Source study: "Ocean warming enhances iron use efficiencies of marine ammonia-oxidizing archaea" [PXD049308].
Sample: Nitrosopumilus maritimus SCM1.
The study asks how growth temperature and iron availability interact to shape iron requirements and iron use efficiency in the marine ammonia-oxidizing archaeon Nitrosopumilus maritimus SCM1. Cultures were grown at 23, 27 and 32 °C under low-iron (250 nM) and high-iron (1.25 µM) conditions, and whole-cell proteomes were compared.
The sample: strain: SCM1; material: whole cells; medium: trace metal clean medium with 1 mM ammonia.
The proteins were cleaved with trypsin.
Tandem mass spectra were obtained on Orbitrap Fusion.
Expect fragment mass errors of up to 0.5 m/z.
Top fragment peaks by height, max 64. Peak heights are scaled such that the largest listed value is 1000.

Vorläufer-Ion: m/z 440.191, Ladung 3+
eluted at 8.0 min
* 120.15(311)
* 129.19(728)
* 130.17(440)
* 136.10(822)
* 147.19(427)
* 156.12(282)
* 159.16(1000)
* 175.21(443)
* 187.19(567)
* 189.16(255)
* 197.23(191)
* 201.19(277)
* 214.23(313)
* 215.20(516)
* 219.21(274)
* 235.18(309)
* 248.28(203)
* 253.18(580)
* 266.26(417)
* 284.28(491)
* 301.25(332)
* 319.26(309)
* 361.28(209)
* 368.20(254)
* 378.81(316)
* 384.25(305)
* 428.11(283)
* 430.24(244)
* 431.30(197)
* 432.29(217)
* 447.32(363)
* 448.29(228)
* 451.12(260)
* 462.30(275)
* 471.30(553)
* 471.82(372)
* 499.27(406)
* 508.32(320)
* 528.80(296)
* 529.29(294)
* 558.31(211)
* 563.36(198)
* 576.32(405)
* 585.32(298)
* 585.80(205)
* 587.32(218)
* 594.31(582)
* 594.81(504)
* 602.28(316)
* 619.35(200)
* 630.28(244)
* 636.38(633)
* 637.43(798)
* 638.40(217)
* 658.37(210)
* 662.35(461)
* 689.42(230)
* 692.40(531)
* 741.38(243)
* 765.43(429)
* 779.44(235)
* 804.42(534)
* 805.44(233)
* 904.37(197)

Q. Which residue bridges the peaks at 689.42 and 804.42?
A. That is a gap of 115.00, so it matches aspartate (D) (residue mass 115.03).

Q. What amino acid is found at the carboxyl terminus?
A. Lysine (K)

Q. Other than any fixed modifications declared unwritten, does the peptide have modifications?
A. Negative.

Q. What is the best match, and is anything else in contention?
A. MMDHDIEYHK 99%

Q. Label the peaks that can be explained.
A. 147.19 y1; 284.28 y2; 447.32 y3; 576.32 y4; 689.42 y5; 804.42 y6; 471.30 y7^2; 528.80 y8^2; 594.31 y9^2; 630.28 b5; 129.19 y1-H2O; 266.26 y2-H2O; 430.24 y3-NH3; 558.31 y4-H2O; 462.30 y7-H2O^2; 585.32 y9-H2O^2; 235.18 a2; 136.10 Y immonium; 805.44 y6 isotope

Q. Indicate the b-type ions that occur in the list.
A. b5.